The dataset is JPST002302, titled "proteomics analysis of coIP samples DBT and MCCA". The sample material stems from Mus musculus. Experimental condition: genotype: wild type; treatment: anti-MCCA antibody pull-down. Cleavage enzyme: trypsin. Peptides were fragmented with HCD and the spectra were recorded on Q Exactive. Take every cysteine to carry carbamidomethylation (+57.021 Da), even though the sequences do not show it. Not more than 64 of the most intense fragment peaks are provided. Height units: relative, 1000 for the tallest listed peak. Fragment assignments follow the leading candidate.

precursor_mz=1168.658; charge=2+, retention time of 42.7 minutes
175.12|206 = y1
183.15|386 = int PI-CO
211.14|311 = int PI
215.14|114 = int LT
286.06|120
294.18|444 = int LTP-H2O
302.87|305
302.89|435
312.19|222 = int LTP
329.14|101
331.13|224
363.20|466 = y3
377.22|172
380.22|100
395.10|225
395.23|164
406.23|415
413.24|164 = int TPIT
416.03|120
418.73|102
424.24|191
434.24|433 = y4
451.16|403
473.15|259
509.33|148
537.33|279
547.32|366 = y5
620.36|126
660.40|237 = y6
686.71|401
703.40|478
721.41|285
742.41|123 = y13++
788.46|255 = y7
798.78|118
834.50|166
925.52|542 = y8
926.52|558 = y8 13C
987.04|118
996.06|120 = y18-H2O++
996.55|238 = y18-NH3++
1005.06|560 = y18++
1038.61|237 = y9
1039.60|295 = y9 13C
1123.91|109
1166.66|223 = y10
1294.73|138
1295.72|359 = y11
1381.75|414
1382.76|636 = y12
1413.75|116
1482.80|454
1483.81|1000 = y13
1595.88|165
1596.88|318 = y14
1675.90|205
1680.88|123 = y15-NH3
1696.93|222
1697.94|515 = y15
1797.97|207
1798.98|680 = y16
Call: LLTPITTLTSQ(+0.98)QIHQILASTR 0.30